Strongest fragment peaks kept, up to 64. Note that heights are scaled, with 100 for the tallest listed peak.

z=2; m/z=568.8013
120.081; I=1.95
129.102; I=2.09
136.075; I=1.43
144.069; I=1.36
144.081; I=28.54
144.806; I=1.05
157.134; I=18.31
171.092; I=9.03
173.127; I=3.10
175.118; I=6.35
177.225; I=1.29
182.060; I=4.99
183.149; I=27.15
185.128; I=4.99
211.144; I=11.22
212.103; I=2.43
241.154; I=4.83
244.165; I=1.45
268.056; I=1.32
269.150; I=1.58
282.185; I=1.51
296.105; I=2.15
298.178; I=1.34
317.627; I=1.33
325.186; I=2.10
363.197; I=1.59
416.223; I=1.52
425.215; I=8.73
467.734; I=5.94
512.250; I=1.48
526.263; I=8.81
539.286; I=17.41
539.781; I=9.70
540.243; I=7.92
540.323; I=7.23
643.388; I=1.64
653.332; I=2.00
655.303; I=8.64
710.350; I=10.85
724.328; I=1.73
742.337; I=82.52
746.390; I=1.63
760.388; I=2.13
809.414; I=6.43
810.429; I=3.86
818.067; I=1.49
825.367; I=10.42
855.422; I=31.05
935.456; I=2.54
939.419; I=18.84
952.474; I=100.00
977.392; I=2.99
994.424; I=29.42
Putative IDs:
* ALPLSEYTSR | high
Monoisotopic mass: 1135.5873 Da
Precursor mass error: +0.6 ppm
Cleavages seen: 7 of 9
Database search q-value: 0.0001
Measured neutral mass: 1135.588 Da
Ions assigned:
imm(Y)	136.075
a2+	157.134
y1+	175.118
internal-LP-CO	183.149
b2+	185.128
internal-LP	211.144
b3+	282.185
internal-PLS	298.178
y3+	363.197
y8-H2O++	467.734
y4+	526.263
y5+	655.303
y6-H2O+	724.328
y6+	742.337
y7+	855.422
y8-NH3+	935.456
y8+	952.474

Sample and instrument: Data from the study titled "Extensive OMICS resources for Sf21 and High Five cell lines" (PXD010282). Species listed for the study: Spodoptera frugiperda and Trichoplusia ni. Recorded for this sample: strain: High Five; material: cells; extract: tryptic peptides, high pH reversed-phase prefractionated; method: MaxQuant Andromeda peak list, HCD FTMS. Protease for the digest: trypsin. Multiply charged fragments may be listed at their singly charged m/z, since the data were charge-deconvoluted.